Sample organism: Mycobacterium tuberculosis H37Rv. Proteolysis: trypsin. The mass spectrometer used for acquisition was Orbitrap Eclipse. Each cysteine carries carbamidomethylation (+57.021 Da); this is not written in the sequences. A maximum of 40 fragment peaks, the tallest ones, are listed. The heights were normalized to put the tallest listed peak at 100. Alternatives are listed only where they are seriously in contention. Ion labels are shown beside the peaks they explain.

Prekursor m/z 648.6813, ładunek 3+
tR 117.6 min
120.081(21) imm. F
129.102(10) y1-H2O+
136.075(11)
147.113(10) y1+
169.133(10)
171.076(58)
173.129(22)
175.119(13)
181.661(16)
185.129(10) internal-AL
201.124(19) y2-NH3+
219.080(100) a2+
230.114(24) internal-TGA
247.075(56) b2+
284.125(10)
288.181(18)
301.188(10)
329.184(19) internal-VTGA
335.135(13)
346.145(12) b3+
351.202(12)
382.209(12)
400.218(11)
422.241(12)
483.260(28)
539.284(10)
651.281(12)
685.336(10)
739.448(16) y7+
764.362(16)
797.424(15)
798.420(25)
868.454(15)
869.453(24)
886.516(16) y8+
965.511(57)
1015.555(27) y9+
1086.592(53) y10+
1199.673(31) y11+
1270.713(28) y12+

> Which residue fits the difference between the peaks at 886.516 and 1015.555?
The residue mass of glutamate (E) is 129.043, which matches the gap of 129.039.

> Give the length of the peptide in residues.
19 residues in total.

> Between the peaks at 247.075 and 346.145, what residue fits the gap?
The match is valine (V): gap 99.070, residue mass 99.068.

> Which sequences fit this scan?
DMVTGAVALAEFTHVIAAK 99%

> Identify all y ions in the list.
y1, y7, y8, y9, y10, y11 and y12.

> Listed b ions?
b2 and b3.